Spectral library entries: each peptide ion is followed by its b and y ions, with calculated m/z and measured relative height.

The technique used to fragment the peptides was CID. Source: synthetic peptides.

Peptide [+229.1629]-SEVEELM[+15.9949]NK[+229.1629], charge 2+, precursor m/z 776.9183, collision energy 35
446.245 100 b2
545.313 50 b3
674.356 100 b4
803.398 100 b5
916.482 100 b6
1008.523 50 y6
1107.592 50 y7

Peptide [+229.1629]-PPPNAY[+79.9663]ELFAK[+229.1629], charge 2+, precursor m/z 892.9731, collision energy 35
327.223 6 b1
376.276 100 y1
424.276 2 b2
447.313 63 y2
575.791 2 y7++
594.381 48 y3
632.812 2 y8++
635.371 55 b4
681.339 6 y9++
706.409 21 b5
707.465 56 y4
729.865 50 y10++
836.508 28 y5
949.438 16 b6
1078.481 47 b7
1079.538 38 y6
1150.575 55 y7
1191.565 38 b8
1264.618 29 y8
1338.633 76 b9
1361.670 51 y9
1409.670 66 b10
1458.723 96 y10

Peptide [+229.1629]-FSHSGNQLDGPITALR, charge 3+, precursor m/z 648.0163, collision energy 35
230.648 2 y4++
287.190 6 y5++
288.203 2 y2
301.168 4 b3++
335.716 4 y6++
344.684 9 b4++
359.240 5 y3
364.227 5 y7++
373.195 6 b5++
377.239 3 b1
421.740 9 y8++
430.217 24 b6++
460.288 15 y4
464.271 7 b2
494.246 95 b7++
542.311 20 y10++
550.788 46 b8++
573.372 8 y5
599.333 29 y11++
601.330 33 b3
608.301 95 b9++
627.844 14 y12++
636.812 67 b10++
670.425 27 y6
671.360 11 y13++
685.339 5 b11++
688.362 7 b4
727.446 91 y7
739.889 2 y14++
741.881 8 b12++
745.383 6 b5
783.405 7 y15++
792.404 2 b13++
827.923 4 b14++
842.473 100 y8
859.426 9 b6
884.465 3 b15++
955.557 32 y9
987.485 2 b7
1083.616 5 y10
1197.659 1 y11
1215.596 1 b9
1254.680 2 y12

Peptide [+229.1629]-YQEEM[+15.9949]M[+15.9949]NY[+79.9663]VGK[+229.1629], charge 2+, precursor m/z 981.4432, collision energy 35
376.276 20 y1
393.234 41 b1
433.297 75 y2
445.223 2 y5++
518.740 1 y6++
521.292 48 b2
532.366 36 y3
650.335 81 b3
775.395 36 y4
779.377 100 b4
889.438 24 y5
926.413 48 b5
1036.474 24 y6
1073.448 12 b6
1183.509 42 y7
1187.491 15 b7
1312.552 17 y8
1430.521 20 b8
1441.594 8 y9
1529.589 41 b9
1569.653 3 y10
1586.611 11 b10

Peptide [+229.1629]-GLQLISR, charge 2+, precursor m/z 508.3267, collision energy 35
175.119 23 y1
244.663 21 y4++
262.151 6 y2
287.192 11 b1
375.235 8 y3
400.276 14 b2
488.319 10 y4
528.334 51 b3
616.378 16 y5
641.418 100 b4
729.462 13 y6
754.502 78 b5
841.534 54 b6

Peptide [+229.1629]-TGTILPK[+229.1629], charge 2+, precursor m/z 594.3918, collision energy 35
331.218 11 b1
376.276 25 y1
388.239 8 b2
429.287 2 y6++
473.328 100 y2
489.287 37 b3
586.413 50 y3
602.371 32 b4
699.497 18 y4
715.455 62 b5
800.544 8 y5
812.508 7 b6
857.566 20 y6

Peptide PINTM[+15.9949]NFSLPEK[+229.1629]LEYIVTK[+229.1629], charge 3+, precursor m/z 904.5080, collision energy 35
325.187 4 b3
376.276 23 y1
426.235 5 b4
477.323 40 y2
491.295 1 y6++
573.270 4 b5
576.392 45 y3
687.313 6 b6
689.476 32 y4
726.466 15 y8++
790.987 5 y9++
809.429 11 b12++
834.381 12 b7
839.513 100 y10++
852.539 39 y5
865.971 18 b13++
896.055 18 y11++
921.413 13 b8
930.492 12 b14++
939.571 70 y12++
981.582 21 y6
1012.024 32 b15++
1013.105 39 y13++
1034.498 10 b9
1068.566 38 b16++
1070.127 33 y14++
1094.666 8 y7
1118.100 32 b17++
1143.645 17 y15++
1168.624 18 b18++
1194.168 25 y16++
1251.190 26 y17++
1260.593 3 b11
1307.732 1 y18++

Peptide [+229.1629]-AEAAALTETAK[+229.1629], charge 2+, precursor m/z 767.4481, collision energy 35
301.207 18 b1
376.276 34 y1
430.250 58 b2
446.271 2 y6++
447.313 23 y2
501.287 51 b3
548.361 52 y3
572.324 76 b4
643.361 100 b5
677.403 31 y4
756.445 19 b6
778.451 74 y5
857.493 24 b7
891.535 57 y6
962.572 56 y7
986.536 28 b8
1033.609 39 y8
1087.583 15 b9
1104.646 41 y9
1158.620 7 b10
1233.689 22 y10

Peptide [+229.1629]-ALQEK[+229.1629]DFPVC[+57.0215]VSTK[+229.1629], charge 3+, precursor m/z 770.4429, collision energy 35
301.207 2 b1
376.276 5 y1
414.291 2 b2
477.323 4 y2
514.829 2 b5++
542.350 2 b3
564.355 13 y3
572.342 100 b6++
583.826 2 y8++
641.339 1 y9++
645.877 33 b7++
663.424 8 y4
671.393 4 b4
694.403 6 b8++
743.937 11 b9++
819.968 9 y10++
823.455 15 y5
823.952 10 b10++
873.487 4 b11++
884.489 2 y11++
922.523 2 y6
948.519 4 y12++
967.526 2 b13++
1005.061 3 y13++
1019.576 19 y7
1143.677 3 b6
1166.644 22 y8
1290.746 4 b7